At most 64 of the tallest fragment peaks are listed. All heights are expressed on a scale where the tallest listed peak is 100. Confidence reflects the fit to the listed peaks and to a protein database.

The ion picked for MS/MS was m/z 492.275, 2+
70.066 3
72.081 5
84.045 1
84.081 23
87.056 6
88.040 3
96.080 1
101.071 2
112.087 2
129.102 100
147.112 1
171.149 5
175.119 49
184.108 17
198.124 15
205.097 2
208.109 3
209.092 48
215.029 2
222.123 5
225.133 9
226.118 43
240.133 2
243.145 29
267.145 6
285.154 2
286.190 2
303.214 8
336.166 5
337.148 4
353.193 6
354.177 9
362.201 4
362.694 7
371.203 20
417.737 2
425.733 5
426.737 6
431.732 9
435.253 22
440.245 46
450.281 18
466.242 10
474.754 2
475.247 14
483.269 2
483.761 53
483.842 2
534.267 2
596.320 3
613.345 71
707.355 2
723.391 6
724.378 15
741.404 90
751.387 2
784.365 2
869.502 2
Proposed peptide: NKQYFKR
Chance of being right: 99%
Modifications: none
Calculated monoisotopic mass: 982.5348 Da
Matched intensity: 60%
Cleavages seen: 6 of 6
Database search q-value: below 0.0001
Protein match: Large ribosomal subunit protein uL18 (A0A7M7GB40)
Position in protein: 9-15
Protein's organism: Nasonia vitripennis
Residues the ladder does not order: none
Fragment annotation: 741.404 = y5, 613.345 = y4, 483.761 = prec-NH3(2+), 175.119 = y1, 226.118 = b2-NH3, 243.145 = b2, 84.081 = immonium K-NH3, 435.253 = y6(2+), 371.203 = b3, 450.281 = y3, 724.378 = y5-NH3, 354.177 = b3-NH3, 225.133 = b2-H2O, 303.214 = y2, 362.694 = y5-NH3(2+), 426.737 = y6-NH3(2+), 353.193 = b3-H2O, 87.056 = a1, 596.320 = y4-NH3, 101.071 = immonium Q, 534.267 = b4, 483.269 = prec-H2O(2+), 869.502 = y6, 112.087 = immonium R-NH3, 286.190 = y2-NH3, 84.045 = immonium Q-NH3

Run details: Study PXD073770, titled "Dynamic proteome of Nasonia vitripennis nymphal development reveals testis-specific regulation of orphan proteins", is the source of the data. Origin (species): Nasonia vitripennis. Proteins were proteolysed with trypsin. Spectra were acquired on Q Exactive HF.